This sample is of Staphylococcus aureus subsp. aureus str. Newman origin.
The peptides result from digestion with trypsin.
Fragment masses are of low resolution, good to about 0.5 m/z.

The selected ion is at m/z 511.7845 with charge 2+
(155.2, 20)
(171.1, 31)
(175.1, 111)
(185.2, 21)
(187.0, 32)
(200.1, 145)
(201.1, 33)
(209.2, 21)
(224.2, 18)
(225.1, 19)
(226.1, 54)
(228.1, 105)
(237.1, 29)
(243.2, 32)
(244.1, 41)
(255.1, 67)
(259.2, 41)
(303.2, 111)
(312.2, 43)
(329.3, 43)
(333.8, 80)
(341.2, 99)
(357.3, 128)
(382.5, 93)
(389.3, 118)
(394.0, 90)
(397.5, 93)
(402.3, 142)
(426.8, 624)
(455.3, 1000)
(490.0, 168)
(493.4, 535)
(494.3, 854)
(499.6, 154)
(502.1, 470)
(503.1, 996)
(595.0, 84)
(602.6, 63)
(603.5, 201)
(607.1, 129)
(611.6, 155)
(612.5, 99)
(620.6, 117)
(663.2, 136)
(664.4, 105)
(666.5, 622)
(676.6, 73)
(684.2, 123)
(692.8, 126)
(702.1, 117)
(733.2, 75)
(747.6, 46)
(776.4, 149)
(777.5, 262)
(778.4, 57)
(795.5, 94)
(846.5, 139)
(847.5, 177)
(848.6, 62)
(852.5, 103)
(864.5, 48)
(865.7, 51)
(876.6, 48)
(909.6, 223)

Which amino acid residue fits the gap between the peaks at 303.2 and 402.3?
The match is valine (V): gap 99.1, residue mass 99.1.

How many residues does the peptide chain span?
Residue count: 9.

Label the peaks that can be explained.
455.3 y8^2
503.1 precursor-H2O^2
426.8 y7^2
666.5 y5
777.5 y6-H2O
909.6 y8
200.1 a3
402.3 y3
357.3 b4
175.1 y1
303.2 y2
228.1 b3
852.5 y7
795.5 y6
333.8 y5^2
848.6 b8
329.3 a4
243.2 y4-H2O^2
171.1 b2

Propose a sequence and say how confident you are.
- LGGEYTVKR 99%

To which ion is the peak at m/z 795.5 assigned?
The ion observed at m/z 795.5 is y6. It represents the last 6 residues (EYTVKR), charge 1+.

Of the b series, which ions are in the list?
b2, b3, b4 and b8.

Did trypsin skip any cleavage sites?
The missed-cleavage count is 1, with no cut after K8.